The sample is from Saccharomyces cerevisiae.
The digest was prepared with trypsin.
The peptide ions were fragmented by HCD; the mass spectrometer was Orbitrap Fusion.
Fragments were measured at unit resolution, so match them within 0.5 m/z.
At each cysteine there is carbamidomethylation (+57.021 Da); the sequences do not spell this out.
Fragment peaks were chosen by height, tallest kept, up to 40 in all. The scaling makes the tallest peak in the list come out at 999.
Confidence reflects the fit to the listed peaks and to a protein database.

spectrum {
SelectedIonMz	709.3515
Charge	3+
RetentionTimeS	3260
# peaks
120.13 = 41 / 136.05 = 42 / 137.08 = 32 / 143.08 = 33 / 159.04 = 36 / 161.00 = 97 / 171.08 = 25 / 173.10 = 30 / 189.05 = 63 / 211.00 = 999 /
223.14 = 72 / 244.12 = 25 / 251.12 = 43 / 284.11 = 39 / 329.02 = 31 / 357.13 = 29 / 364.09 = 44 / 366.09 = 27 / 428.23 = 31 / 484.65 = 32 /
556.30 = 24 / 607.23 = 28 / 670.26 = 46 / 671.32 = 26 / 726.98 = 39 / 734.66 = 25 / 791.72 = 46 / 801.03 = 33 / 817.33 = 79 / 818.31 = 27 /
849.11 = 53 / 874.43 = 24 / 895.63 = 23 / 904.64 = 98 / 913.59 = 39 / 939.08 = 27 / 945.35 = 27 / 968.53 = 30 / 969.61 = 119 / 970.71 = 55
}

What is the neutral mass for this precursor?
M = (m/z − 1.00728) × 3 = 2125.033 Da.

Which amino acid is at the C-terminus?
Lysine, symbol K.

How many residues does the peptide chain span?
A total of 18 residues.

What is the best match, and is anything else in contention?
TSLQDIHISWQFNQEGSK[Label:13C(6)15N(2)], very high, 99%

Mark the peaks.
  969.61 y16 2+
  161.00 a2
  817.33 y7
  189.05 b2
  849.11 y14 2+
  670.26 y6
  120.13 immonium F
  284.11 b3-H2O
  159.04 immonium W
  428.23 y4
  945.35 y8
  818.31 y7 iso1
  671.32 y6 iso1
  171.08 b2-H2O
  556.30 y5

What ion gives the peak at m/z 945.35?
Identity of m/z 945.35: y8 - the last 8 residues (QFNQEGSK), charge 1+.